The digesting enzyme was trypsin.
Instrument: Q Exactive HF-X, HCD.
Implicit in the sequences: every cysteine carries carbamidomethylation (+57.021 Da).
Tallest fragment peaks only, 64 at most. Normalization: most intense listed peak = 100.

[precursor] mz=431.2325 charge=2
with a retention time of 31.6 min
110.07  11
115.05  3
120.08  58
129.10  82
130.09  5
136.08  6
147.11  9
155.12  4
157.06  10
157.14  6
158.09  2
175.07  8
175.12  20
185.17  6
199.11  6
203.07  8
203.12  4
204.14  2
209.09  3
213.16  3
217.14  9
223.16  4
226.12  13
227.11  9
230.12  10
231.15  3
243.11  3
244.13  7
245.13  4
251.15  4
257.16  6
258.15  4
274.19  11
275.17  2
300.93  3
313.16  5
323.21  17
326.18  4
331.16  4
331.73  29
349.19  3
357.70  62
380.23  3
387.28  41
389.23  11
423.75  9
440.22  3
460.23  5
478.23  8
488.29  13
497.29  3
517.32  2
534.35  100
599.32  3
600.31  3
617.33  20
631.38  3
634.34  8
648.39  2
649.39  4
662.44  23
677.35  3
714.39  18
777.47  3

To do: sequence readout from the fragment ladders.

Precursor m/z = 431.2325, charge = 2+, neutral mass = 860.450 Da.

y series, reading in from the C-terminus, initial value water plus a proton (19.018):
y1 147.11: +128.09 = K
y2 275.17: +128.06 = Q
y4 488.29: +213.12 = a gap that fits G + R, or N + V (order open)
y5 617.33: +129.04 = E
y6 714.39: +97.06 = P
From: last y ion; to: whole peptide (MH+); difference: 147.07 = F

Together the steps give FPE(213.12 Da)QK, with each open stretch written as its mass.

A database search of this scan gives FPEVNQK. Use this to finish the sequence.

VN weighs 213.111, for the gap of 213.12.
Its calculated mass is 860.439 Da, and the precursor gives 860.450.

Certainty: 98%
Ions assigned: 129.10 y1-H2O; 357.70 y6++; 120.08 imm. F; 617.33 y5; 714.39 y6; 488.29 y4; 147.11 y1; 217.14 a2; 257.16 y2-H2O; 130.09 y1-NH3; 326.18 internal PEV; 258.15 y2-NH3; 245.13 b2; 599.32 y5-H2O; 440.22 internal PEVN; 600.31 y5-NH3; 349.19 y6-NH3++; 275.17 y2